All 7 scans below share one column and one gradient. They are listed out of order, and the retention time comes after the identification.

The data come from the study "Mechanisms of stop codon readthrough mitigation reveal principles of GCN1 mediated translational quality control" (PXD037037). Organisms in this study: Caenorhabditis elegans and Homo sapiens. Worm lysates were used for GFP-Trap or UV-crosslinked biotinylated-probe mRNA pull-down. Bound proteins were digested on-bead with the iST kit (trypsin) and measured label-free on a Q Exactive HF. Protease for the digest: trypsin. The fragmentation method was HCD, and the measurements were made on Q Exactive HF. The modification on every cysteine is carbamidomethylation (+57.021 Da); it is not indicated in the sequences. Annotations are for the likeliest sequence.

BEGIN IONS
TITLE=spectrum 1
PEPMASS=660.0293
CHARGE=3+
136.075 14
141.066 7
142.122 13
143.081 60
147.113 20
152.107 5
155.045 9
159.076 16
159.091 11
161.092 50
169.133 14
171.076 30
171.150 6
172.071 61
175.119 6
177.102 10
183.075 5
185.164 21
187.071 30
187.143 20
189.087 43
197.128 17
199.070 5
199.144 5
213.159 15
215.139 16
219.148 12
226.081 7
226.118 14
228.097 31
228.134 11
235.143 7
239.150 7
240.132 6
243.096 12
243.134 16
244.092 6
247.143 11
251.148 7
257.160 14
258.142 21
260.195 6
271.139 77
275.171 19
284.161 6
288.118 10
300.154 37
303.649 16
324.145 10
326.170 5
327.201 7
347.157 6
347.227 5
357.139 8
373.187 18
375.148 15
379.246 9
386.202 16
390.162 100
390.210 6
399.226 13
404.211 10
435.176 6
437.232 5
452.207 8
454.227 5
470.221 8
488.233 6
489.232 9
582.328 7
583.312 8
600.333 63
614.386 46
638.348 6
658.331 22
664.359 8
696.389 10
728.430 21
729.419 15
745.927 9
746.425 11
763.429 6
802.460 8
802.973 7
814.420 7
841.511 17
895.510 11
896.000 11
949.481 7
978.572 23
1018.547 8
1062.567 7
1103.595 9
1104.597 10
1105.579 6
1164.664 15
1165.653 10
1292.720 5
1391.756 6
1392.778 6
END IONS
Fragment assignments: [(147.113, "y1 +K"), (275.171, "y2 +Q"), (404.211, "y3 +E"), (600.333, "y5 +PV"), (728.430, "y6 +K"), (841.511, "y7 +L"), (978.572, "y8 +H"), (1164.664, "y9 +W"), (1292.720, "y10 +Q"), (1391.756, "y11 +V"), (696.389, "y11++"), (745.927, "y12++ +V"), (802.460, "y13++ +L"), (895.510, "y15++ +GE"), (189.087, "b2 +ST"), (375.148, "b4 +GE"), (488.233, "b5 +L"), (814.420, "b8 +VVQ"), (257.160, "y2-H2O"), (258.142, "y2-NH3"), (386.202, "y3-H2O"), (582.328, "y5-H2O"), (583.312, "y5-NH3"), (638.348, "y10-NH3++"), (171.076, "b2-H2O"), (228.097, "b3-H2O"), (357.139, "b4-H2O"), (470.221, "b5-H2O"), (161.092, "a2"), (347.157, "a4"), (288.118, "internal TGE"), (300.154, "internal GEL"), (326.170, "internal PVE"), (327.201, "internal VVQ"), (379.246, "internal HLK"), (399.226, "internal GELV"), (437.232, "internal WHL"), (454.227, "internal PVEQ"), (159.091, "imm W"), (746.425, "y12++ isotope")]
Shortlist:
1) STGELVVQWHLKPVEQK: 0.99
RT: 65.2 min

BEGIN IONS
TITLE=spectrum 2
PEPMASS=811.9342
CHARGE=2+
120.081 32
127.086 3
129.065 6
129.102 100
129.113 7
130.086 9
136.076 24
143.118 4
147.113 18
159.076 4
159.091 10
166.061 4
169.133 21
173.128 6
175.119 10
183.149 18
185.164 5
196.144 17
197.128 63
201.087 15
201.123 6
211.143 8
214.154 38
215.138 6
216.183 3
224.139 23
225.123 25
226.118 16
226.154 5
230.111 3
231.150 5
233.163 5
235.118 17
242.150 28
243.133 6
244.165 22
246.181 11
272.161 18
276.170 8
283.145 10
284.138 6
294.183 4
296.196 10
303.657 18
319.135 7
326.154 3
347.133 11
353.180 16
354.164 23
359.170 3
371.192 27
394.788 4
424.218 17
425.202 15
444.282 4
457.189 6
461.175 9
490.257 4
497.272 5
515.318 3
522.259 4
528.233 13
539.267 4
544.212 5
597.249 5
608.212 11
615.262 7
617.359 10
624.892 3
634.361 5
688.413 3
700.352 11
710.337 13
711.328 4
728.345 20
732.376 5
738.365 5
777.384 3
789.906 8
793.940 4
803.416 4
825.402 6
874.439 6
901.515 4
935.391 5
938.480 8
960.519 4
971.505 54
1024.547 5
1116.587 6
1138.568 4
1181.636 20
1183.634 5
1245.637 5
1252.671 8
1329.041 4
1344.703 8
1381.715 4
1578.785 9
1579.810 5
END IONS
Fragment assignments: [(147.113, "y1 +K"), (244.165, "y2 +P"), (444.282, "y4 +SL"), (515.318, "y5 +A"), (971.505, "y9"), (1181.636, "y11 +PL"), (1252.671, "y12 +A"), (1381.715, "y13 +E"), (242.150, "b2 +QL"), (371.192, "b3 +E"), (129.102, "y1-H2O"), (130.086, "y1-NH3"), (226.154, "y2-H2O"), (224.139, "b2-H2O"), (225.123, "b2-NH3"), (353.180, "b3-H2O"), (354.164, "b3-NH3"), (424.218, "b4-H2O"), (425.202, "b4-NH3"), (522.259, "b5-NH3"), (634.361, "b6-H2O"), (214.154, "a2"), (803.416, "p-NH3++"), (272.161, "internal ASL"), (326.154, "internal PPM"), (457.189, "internal PPMM"), (528.233, "internal PPMMA"), (615.262, "internal PPMMAS")]
Shortlist:
1) QLEAPLPPMMASLPK: 0.99
RT: 104.5 min

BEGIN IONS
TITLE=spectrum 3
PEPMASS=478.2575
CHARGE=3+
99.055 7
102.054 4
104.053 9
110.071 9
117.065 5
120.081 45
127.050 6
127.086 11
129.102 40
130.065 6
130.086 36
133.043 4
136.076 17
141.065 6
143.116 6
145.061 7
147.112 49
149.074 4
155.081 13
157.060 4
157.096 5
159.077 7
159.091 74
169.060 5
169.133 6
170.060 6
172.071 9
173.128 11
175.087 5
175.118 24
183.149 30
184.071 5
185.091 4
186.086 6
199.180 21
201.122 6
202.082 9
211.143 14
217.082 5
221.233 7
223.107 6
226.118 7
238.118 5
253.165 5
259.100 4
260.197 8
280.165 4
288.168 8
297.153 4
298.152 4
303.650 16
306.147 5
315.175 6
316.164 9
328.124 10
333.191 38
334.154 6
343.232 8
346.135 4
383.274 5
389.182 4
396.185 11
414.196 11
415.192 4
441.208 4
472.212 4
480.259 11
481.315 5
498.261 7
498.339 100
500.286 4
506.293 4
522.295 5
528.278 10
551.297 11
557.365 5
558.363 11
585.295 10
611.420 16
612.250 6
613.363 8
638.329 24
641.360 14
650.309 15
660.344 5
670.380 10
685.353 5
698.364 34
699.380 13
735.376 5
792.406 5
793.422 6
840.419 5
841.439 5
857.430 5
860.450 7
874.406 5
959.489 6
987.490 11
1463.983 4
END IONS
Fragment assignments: [(147.112, "y1 +K"), (333.191, "y2 +W"), (480.259, "y3 +F"), (551.297, "y4 +A"), (638.329, "y5 +S"), (735.376, "y6 +P"), (792.406, "y7 +G"), (660.344, "y11++"), (383.274, "b3 +ILR"), (641.360, "b5 +EE"), (129.102, "y1-H2O"), (130.086, "y1-NH3"), (316.164, "y2-NH3"), (199.180, "a2"), (613.363, "a5"), (306.147, "internal SAF"), (415.192, "internal REE"), (472.212, "internal REEG"), (528.278, "internal LREE"), (102.054, "imm E"), (120.081, "imm F"), (159.091, "imm W")]
Shortlist:
1) ILREEGPSAFWK: 0.99
RT: 60.1 min

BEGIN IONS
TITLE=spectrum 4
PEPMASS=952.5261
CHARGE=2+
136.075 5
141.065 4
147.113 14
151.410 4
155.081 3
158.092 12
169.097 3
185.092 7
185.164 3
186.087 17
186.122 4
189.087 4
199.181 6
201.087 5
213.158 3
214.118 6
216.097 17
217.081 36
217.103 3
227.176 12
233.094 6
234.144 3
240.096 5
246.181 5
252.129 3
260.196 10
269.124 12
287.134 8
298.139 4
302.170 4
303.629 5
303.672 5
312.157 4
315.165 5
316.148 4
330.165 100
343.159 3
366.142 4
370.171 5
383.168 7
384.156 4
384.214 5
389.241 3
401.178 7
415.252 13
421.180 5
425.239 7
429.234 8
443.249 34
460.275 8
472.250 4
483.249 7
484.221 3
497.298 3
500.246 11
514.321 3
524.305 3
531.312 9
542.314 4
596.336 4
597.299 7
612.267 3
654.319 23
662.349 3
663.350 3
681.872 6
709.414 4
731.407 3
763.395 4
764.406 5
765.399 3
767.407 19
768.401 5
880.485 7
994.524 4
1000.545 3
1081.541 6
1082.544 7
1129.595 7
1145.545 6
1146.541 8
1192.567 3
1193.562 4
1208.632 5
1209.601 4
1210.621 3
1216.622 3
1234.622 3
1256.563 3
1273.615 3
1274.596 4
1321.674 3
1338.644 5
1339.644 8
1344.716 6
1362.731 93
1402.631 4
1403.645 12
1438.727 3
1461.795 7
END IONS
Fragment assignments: [(147.113, "y1 +K"), (234.144, "y2 +S"), (500.246, "y4 +HE"), (597.299, "y5 +P"), (654.319, "y6 +G"), (767.407, "y7 +L"), (880.485, "y8 +I"), (1362.731, "y13"), (681.872, "y13++"), (1461.795, "y14 +V"), (731.407, "y14++"), (217.081, "b2 +SE"), (330.165, "b3 +L"), (443.249, "b4 +L"), (542.314, "b5 +V"), (1344.716, "y13-H2O"), (312.157, "b3-H2O"), (425.239, "b4-H2O"), (524.305, "b5-H2O"), (189.087, "a2"), (302.170, "a3"), (415.252, "a4"), (514.321, "a5"), (155.081, "internal PG"), (185.164, "internal LV-CO"), (199.181, "internal LL-CO"), (213.158, "internal LV"), (216.097, "internal SQ"), (227.176, "internal LL"), (370.171, "internal PGSQ"), (421.180, "internal GPHE"), (596.336, "internal PGSQLI")]
Shortlist:
1) SELLVPGSQLILGPHESK: 0.99
RT: 90.2 min

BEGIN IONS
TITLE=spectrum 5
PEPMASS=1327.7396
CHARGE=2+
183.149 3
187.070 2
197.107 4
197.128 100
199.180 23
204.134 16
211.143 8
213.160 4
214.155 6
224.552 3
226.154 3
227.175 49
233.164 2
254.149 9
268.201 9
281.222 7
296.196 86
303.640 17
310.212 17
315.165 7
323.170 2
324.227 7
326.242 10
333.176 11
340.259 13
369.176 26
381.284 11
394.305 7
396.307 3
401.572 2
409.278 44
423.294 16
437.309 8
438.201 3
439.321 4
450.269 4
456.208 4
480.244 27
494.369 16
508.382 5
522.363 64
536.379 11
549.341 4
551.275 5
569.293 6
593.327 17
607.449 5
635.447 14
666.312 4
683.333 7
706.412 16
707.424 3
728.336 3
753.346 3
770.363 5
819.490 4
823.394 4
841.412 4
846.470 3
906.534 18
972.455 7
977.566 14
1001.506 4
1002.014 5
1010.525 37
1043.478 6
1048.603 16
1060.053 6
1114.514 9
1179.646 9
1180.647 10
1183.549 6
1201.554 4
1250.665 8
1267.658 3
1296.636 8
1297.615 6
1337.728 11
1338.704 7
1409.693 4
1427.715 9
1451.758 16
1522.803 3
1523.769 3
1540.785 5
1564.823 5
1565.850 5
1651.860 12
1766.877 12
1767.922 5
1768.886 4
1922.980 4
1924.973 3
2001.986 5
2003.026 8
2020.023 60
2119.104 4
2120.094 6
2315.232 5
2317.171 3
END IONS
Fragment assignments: [(204.134, "y2 +GK"), (333.176, "y3 +E"), (480.244, "y4 +F"), (593.327, "y5 +L"), (706.412, "y6 +L"), (819.490, "y7 +I"), (906.534, "y8 +S"), (977.566, "y9 +A"), (1048.603, "y10 +A"), (1179.646, "y11 +M"), (1250.665, "y12 +A"), (1337.728, "y13 +S"), (1451.758, "y14 +N"), (1564.823, "y15 +L"), (1651.860, "y16 +S"), (1766.877, "y17 +D"), (1922.980, "y19 +GV"), (2020.023, "y20 +P"), (1010.525, "y20++"), (2119.104, "y21 +V"), (1060.053, "y21++"), (2315.232, "y23 +PV"), (227.175, "b2 +LL"), (340.259, "b3 +I"), (437.309, "b4 +P"), (536.379, "b5 +V"), (635.447, "b6 +V"), (315.165, "y3-H2O"), (2003.026, "y20-NH3"), (1001.506, "y20-H2O++"), (1002.014, "y20-NH3++"), (199.180, "a2"), (508.382, "a5"), (607.449, "a6"), (183.149, "internal IP-CO"), (187.070, "internal EG"), (197.128, "internal PV"), (211.143, "internal IP"), (254.149, "internal VPG"), (296.196, "internal PVV"), (310.212, "internal IPV"), (324.227, "internal LIP"), (369.176, "internal PGVD"), (409.278, "internal IPVV"), (423.294, "internal LIPV"), (450.269, "internal PVVPG"), (456.208, "internal PGVDS"), (549.341, "internal PVVPGV"), (569.293, "internal PGVDSL"), (1180.647, "y11 isotope"), (2120.094, "y21 isotope")]
Shortlist:
1) LLIPVVPGVDSLNSAMAASILLFEGK: 0.99
RT: 134.3 min

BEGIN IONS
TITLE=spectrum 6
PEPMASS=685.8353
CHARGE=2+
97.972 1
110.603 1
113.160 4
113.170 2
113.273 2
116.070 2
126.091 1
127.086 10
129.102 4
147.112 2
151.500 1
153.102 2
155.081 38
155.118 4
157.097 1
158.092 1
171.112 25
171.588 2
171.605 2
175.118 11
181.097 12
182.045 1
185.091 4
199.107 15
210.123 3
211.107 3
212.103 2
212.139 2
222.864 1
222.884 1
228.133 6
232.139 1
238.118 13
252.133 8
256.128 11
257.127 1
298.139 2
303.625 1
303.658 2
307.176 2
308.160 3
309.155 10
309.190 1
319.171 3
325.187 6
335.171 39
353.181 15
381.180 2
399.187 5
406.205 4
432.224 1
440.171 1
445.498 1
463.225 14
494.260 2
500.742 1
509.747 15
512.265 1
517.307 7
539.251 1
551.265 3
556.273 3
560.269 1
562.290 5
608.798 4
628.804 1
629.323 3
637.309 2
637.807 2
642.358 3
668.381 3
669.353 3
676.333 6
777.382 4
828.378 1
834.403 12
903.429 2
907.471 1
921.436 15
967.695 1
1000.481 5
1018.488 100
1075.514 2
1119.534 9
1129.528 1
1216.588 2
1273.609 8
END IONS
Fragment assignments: [(175.118, "y1 +R"), (232.139, "y2 +G"), (319.171, "y3 +S"), (406.205, "y4 +S"), (463.225, "y5 +G"), (562.290, "y6 +V"), (676.333, "y7 +N"), (777.382, "y8 +T"), (834.403, "y9 +G"), (921.436, "y10 +S"), (1018.488, "y11 +P"), (509.747, "y11++"), (1119.534, "y12 +T"), (560.269, "y12++"), (1216.588, "y13 +P"), (608.798, "y13++"), (1273.609, "y14 +G"), (637.309, "y14++"), (155.081, "b2 +PG"), (252.133, "b3 +P"), (353.181, "b4 +T"), (158.092, "y1-NH3"), (903.429, "y10-H2O"), (1000.481, "y11-H2O"), (500.742, "y11-H2O++"), (551.265, "y12-H2O++"), (335.171, "b4-H2O"), (432.224, "b5-H2O"), (127.086, "a2"), (325.187, "a4"), (129.102, "internal VG-CO"), (157.097, "internal VG"), (171.112, "internal PT-CO"), (181.097, "internal PT-H2O"), (185.091, "internal PS"), (199.107, "internal PT"), (238.118, "internal GPT-H2O"), (256.128, "internal GPT"), (556.273, "internal PSGTNV"), (637.807, "y14++ isotope")]
Shortlist:
1) PGPTPSGTNVGSSGR: 0.99
RT: 22.4 min

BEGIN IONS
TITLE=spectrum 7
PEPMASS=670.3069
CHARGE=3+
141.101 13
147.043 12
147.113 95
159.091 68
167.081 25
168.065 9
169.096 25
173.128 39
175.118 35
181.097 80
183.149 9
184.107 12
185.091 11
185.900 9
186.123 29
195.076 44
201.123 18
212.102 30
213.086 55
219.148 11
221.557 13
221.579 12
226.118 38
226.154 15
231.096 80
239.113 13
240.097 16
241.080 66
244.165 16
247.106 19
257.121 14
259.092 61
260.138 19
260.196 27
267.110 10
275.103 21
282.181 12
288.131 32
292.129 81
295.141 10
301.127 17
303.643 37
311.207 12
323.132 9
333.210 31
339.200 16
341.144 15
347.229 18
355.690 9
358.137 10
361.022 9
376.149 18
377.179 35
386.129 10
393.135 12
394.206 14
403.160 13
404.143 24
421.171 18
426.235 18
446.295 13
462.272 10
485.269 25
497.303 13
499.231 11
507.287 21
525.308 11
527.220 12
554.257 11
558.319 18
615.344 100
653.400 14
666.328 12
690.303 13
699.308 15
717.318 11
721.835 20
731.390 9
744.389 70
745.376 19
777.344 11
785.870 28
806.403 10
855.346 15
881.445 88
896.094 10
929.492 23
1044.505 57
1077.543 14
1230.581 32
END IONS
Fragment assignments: [(147.113, "y1 +K"), (260.196, "y2 +L"), (347.229, "y3 +S"), (558.319, "y5 +PN"), (615.344, "y6 +G"), (744.389, "y7 +E"), (881.445, "y8 +H"), (1044.505, "y9 +Y"), (1230.581, "y10 +W"), (666.328, "y11++ +T"), (259.092, "b2 +EE"), (721.835, "y12-NH3++"), (785.870, "y13-NH3++"), (241.080, "b2-H2O"), (404.143, "b3-H2O"), (231.096, "a2"), (403.160, "internal EYQ-H2O"), (421.171, "internal EYQ"), (159.091, "imm W")]
Shortlist:
1) EEYQQTWYHEGPNSLK: 0.99
RT: 51.9 min